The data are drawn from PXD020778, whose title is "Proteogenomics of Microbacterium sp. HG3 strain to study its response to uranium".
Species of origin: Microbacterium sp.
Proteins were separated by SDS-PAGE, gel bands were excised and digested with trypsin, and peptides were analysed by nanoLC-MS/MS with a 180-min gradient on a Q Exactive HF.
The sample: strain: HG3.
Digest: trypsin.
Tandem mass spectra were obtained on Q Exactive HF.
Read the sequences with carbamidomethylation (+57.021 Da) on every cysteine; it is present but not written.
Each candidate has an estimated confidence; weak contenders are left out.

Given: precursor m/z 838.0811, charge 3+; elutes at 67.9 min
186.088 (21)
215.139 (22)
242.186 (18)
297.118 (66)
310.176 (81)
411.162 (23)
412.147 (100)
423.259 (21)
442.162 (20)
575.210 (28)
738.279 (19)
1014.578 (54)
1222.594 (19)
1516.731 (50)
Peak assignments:
- 310.176: y2
- 423.259: y3
- 1014.578: y8
- 1516.731: y12
- 186.088: b2
- 297.118: b3-NH3
- 411.162: b4-H2O
- 412.147: b4-NH3
- 575.210: b5-NH3
- 738.279: b6-NH3
- 242.186: int. LK
- 442.162: int. DYY
Interpretation: QGQDYYLKPMNCPMHILIYK (strong)
PTMs: only the fixed ones; Calculated monoisotopic mass: 2511.2113 Da; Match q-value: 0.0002; Observed mass: 2511.221 Da; Order not shown by the fragments: Q1-G2, Q3-K8, P9-C12, P13-L17, Y19-K20